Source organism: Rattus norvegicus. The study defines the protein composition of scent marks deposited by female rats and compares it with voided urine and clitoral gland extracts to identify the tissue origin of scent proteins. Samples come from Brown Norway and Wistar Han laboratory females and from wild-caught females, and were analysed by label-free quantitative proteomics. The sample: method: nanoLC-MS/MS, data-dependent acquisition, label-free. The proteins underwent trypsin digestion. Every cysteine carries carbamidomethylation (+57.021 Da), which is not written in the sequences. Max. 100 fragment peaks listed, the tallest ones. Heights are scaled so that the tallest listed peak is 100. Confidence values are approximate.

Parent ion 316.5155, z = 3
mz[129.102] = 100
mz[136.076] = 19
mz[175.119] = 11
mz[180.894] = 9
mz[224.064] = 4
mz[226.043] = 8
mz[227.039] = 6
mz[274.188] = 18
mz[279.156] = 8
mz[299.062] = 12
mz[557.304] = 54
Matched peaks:
175.119 → y1
274.188 → y2
557.304 → y5
279.156 → y5++
136.076 → imm. Y
Proposed peptide: VYKPGEVR
Match confidence: very likely
PTMs: none; Chemical formula: C43H70N12O12; Protein: Mucin 19, oligomeric (Muc19, A0A0G2JXL5); Residues: 362-369; Protein's organism: Rattus norvegicus; Order not fixed by the main ion series: V1-K3, P4-E6